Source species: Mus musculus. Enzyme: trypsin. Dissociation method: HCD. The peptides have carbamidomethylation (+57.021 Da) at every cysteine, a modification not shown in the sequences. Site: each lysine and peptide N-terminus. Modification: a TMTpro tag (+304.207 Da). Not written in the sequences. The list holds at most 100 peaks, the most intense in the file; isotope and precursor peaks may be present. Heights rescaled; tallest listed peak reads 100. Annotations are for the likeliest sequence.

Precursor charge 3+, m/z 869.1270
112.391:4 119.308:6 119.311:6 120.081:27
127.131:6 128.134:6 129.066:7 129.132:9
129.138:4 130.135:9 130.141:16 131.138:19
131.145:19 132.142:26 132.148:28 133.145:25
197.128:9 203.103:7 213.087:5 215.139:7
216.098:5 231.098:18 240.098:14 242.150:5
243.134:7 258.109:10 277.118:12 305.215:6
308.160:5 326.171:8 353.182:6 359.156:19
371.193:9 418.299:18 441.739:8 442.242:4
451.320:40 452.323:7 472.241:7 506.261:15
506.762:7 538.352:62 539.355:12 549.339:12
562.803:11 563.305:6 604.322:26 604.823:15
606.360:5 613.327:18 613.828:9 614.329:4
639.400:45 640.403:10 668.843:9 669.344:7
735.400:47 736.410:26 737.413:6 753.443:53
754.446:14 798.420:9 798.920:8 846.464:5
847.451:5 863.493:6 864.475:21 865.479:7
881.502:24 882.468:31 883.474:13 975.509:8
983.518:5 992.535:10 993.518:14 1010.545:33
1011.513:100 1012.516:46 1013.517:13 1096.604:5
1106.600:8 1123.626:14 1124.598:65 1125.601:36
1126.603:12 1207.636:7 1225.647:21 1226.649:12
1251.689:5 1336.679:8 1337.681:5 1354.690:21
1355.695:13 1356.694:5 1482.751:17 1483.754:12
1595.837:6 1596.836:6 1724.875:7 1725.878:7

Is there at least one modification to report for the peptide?
Negative.

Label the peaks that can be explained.
| m/z | ion |
|---|---|
| 120.081 | immonium F |
| 127.131 | reporter ion |
| 128.134 | reporter ion |
| 129.132 | reporter ion |
| 129.138 | reporter ion |
| 130.135 | reporter ion |
| 130.141 | reporter ion |
| 131.138 | reporter ion |
| 131.145 | reporter ion |
| 132.142 | reporter ion |
| 132.148 | reporter ion |
| 133.145 | reporter ion |
| 197.128 | internal-IT-H2O |
| 203.103 | internal-TE-CO |
| 213.087 | internal-TE-H2O |
| 215.139 | internal-IT |
| 216.098 | internal-NT |
| 231.098 | internal-TE |
| 240.098 | internal-EQ-H2O |
| 242.150 | internal-QL |
| 243.134 | internal-EI |
| 258.109 | internal-EQ |
| 277.118 | internal-EF |
| 305.215 | cleaved tag |
| 353.182 | internal-EQL-H2O |
| 359.156 | internal-TEQ |
| 371.193 | internal-EQL |
| 418.299 | b1 |
| 451.320 | y1 |
| 452.323 | y1 isotope |
| 472.241 | internal-ITEQ |
| 538.352 | y2 |
| 539.355 | y2 isotope |
| 549.339 | b2 |
| 606.360 | b3 |
| 639.400 | y3 |
| 640.403 | y3 isotope |
| 735.400 | b4 |
| 736.410 | b4 isotope |
| 737.413 | b4 2nd isotope |
| 753.443 | y4 |
| 754.446 | y4 isotope |
| 863.493 | y5-H2O |
| 881.502 | y5 |
| 882.468 | b5 |
| 883.474 | b5 isotope |
| 983.518 | a6 |
| 992.535 | y6-H2O |
| 1010.545 | y6 |
| 1011.513 | b6 |
| 1012.516 | b6 isotope |
| 1013.517 | b6 2nd isotope |
| 1096.604 | a7 |
| 1123.626 | y7 |
| 1124.598 | b7 |
| 1125.601 | b7 isotope |
| 1126.603 | b7 2nd isotope |
| 1207.636 | b8-H2O |
| 1225.647 | b8 |
| 1226.649 | b8 isotope |
| 1251.689 | y8 |
| 1336.679 | b9-H2O |
| 1337.681 | b9-H2O isotope |
| 1354.690 | b9 |
| 1355.695 | b9 isotope |
| 1356.694 | b9 2nd isotope |
| 1482.751 | b10 |
| 1483.754 | b10 isotope |
| 1595.837 | b11 |
| 1596.836 | b11 isotope |
| 1724.875 | b12 |
| 1725.878 | b12 isotope |

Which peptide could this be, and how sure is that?
IMGEFEITEQLEQNTSK - near certain, 99%

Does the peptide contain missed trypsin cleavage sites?
Missed cleavages: none.